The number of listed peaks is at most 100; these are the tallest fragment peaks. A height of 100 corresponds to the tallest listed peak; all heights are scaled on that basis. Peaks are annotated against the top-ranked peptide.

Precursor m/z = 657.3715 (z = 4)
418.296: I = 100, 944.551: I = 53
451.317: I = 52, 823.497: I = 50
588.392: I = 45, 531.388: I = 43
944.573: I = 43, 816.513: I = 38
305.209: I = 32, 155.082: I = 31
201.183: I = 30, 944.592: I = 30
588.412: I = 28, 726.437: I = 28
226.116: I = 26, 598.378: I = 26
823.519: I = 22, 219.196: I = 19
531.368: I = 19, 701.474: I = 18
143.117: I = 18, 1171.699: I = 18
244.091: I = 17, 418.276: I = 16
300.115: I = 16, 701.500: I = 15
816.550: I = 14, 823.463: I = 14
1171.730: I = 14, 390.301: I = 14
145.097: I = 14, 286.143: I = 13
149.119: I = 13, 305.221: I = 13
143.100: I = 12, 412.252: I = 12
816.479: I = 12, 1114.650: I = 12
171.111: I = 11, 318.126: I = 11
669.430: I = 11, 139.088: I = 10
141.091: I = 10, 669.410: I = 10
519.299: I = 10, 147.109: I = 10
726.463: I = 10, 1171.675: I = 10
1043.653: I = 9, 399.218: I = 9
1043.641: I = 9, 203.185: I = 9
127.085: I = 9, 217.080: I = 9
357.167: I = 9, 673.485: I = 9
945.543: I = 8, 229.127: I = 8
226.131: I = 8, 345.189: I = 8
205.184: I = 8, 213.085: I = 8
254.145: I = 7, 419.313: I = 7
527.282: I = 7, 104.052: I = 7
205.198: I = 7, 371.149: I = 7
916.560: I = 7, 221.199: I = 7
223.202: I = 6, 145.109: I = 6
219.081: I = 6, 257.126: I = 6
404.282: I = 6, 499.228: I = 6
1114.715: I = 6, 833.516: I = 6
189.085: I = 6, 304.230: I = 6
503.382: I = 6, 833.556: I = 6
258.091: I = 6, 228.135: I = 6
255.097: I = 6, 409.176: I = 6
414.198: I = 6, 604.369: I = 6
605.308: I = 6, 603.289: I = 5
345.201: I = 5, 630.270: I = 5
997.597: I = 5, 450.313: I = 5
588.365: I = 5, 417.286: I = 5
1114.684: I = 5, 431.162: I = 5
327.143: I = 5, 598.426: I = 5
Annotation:
* 418.296 = b1
* 451.317 = y1
* 823.497 = y5
* 531.388 = b2
* 944.573 = b6
* 816.513 = b5
* 726.437 = y4
* 226.116 = internal PGA
* 598.378 = y2
* 1171.699 = b9
* 390.301 = a1
* 412.252 = y5^2+
* 669.430 = y3
* 1043.641 = b7
* 104.052 = immonium M
* 503.382 = a2
* 228.135 = internal VAG
* 414.198 = internal GLDQ
* 1114.684 = b8
Hits:
- [+304.2054]-IIGLDQVAGMSETALPGAFK[+304.2054], 99%
Molecular formula: C104[13C]14H196N28[15N]2O34S | Calculated mass: 2625.4661 Da | Precursor mass error: -3.5 ppm | From protein: Myosin-9 (MYH9, A0ABI7YXZ1)

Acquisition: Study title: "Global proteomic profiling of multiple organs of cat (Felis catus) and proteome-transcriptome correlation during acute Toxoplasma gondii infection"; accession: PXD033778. The sample analysed here came from Felis catus. Experimental condition: time: 7 days post-infection. Cleaved with trypsin. Instrument of acquisition: TripleTOF 5600.